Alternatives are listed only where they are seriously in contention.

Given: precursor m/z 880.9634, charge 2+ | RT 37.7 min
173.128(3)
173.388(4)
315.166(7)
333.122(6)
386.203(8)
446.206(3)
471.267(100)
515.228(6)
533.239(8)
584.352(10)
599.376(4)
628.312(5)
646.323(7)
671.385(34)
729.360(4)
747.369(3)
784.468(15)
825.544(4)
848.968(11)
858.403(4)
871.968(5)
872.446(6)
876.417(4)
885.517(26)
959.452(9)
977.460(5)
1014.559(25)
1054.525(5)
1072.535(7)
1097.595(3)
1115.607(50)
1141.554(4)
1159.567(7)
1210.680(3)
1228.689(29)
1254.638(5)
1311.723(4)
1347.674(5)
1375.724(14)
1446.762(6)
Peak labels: {"471.267": "y5", "584.352": "y6 +I", "671.385": "y7 +S", "784.468": "y8 +I", "885.517": "y9 +T", "1014.559": "y10 +E", "1115.607": "y11 +T", "1228.689": "y12 +L", "1375.724": "y13 +M(ox)", "1446.762": "y14 +A", "315.166": "b3 +SIN", "386.203": "b4 +A", "533.239": "b5 +M(ox)", "646.323": "b6 +L", "747.369": "b7 +T", "876.417": "b8 +E", "977.460": "b9 +T", "1097.595": "y11-H2O", "1210.680": "y12-H2O", "1311.723": "y13-CH4SO", "515.228": "b5-H2O", "628.312": "b6-H2O", "729.360": "b7-H2O", "858.403": "b8-H2O", "959.452": "b9-H2O", "1072.535": "b10-H2O", "1159.567": "b11-H2O", "173.128": "a2", "848.968": "parent-CH4SO²⁺", "872.446": "parent-NH3²⁺", "333.122": "int NAM(ox)", "446.206": "int INAM(ox)"}
Candidates:
- SINAM(ox)LTETISIPGAAR	confident
Modified residues: oxidation on M5
Chemical formula: C74H129N21O26S
Bonds covered: 10 of 16
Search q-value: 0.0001

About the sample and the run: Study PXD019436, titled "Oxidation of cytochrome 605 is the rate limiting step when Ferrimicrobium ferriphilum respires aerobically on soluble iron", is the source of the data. This one is from Ferrimicrobium acidiphilum DSM 19497. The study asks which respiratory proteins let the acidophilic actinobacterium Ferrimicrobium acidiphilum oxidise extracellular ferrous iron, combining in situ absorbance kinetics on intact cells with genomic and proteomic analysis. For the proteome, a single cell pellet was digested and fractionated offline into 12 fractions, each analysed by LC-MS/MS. Recorded for this sample: run type: fraction series; strain: DSM 19497; material: cells; fraction: basic reverse phase fraction 02. The peptides result from digestion with trypsin. MS/MS on Orbitrap Fusion, fragmentation by HCD.